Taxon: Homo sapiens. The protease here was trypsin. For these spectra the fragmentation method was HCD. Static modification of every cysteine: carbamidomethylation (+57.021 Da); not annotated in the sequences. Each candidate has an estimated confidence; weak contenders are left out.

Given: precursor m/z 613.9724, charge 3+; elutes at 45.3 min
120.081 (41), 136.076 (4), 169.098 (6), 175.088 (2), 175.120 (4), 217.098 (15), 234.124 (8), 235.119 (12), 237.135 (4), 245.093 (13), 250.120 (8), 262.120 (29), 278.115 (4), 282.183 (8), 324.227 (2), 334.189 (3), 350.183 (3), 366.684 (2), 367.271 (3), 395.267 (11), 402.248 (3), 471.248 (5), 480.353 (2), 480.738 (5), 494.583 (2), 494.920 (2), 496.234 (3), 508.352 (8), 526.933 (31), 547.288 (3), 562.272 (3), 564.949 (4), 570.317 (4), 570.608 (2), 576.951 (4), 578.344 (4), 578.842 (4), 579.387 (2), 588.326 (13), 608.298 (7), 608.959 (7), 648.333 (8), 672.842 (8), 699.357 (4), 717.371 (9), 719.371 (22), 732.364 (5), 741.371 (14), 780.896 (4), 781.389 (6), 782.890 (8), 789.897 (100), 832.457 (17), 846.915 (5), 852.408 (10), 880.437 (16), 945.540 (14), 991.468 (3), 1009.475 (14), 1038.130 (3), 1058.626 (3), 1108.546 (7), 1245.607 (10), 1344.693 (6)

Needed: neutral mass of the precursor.
In daltons, 1838.895, from (m/z − 1.00728) × 3.

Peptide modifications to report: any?
Nope.

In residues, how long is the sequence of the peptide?
Peptide length = 14 residues.

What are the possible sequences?
FNPHVHVEYEWNLR
Chance of being right: 0.99

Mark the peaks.
120.08 immonium F; 136.08 immonium Y; 175.12 y1+; 234.12 a2+; 235.12 int PH; 237.14 int HV; 245.09 b2-NH3+; 262.12 b2+; 334.19 int PHV; 350.18 y5-H2O++; 366.68 b6++; 402.25 y3+; 471.25 int PHVH; 480.74 b8++; 494.58 y11+++; 494.92 y11+++ 13C; 496.23 b4+; 526.93 y12+++; 562.27 b9++; 564.95 y13+++; 570.32 y4-H2O+; 588.33 y4+; 608.30 parent-NH3+++; 672.84 y10++; 699.36 y5-H2O+; 717.37 y5+; 732.36 b6+; 741.37 y11++; 780.90 y12-H2O++; 781.39 y12-NH3++; 789.90 y12++; 846.92 y13++; 880.44 y6+; 991.47 y7-H2O+; 1009.48 y7+; 1108.55 y8+; 1245.61 y9+